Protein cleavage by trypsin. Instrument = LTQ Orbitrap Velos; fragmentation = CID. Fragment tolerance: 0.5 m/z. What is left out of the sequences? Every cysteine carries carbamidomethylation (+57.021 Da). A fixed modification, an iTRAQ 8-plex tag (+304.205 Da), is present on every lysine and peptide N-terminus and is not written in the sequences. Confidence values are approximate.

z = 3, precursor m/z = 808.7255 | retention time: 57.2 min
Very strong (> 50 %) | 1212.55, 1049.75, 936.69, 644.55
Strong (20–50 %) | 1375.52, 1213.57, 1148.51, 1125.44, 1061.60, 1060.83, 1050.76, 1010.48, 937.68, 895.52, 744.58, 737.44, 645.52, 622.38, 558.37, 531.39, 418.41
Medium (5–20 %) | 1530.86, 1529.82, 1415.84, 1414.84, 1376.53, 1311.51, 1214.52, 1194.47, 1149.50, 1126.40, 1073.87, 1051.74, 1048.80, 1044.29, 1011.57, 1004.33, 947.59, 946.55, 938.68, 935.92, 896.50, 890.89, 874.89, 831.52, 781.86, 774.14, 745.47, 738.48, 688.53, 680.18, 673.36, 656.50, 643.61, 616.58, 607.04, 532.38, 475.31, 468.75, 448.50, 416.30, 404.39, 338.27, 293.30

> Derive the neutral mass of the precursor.
2423.155 Da, which is the difference m/z − 1.00728 multiplied by 3.

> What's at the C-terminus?
Arginine [R].

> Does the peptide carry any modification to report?
Yes. Mods: oxidation on M14.

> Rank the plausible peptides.
ILIYELYSDDSADM[+15.9949]HYR
Conf.: very high, 99%

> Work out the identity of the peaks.
y2 338.27 | b1 418.41 | y7(2+) 448.50 | y3 475.31 | b2 531.39 | b2 iso1 532.38 | y10(2+) 607.04 | a3 616.58 | y4 622.38 | b3 644.55 | b3 iso1 645.52 | y11(2+) 688.53 | y5 737.44 | y5 iso1 738.48 | y14(2+) 890.89 | y7 895.52 | y7 iso1 896.50 | b5 936.69 | b5 iso1 937.68 | y15(2+) 947.59 | y16(2+) 1004.33 | y8 1010.48 | y8 iso1 1011.57 | b15(2+) 1044.29 | b6 1049.75 | b6 iso1 1050.76 | y9 1125.44 | y9 iso1 1126.40 | y10-H2O 1194.47 | y10 1212.55 | y10 iso1 1213.57 | y11 1375.52 | y11 iso1 1376.53 | b9 1414.84 | b9 iso1 1415.84 | b10 1529.82 | b10 iso1 1530.86

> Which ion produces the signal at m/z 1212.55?
The peak at m/z 1212.55 is the ion y10, which here means the last 10 residues (SDDSADMHYR), charge 1+.

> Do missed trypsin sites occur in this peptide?
No missed cleavages.

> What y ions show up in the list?
y2, y3, y4, y5, y7, y8, y9, y10, y11, y14, y15 and y16.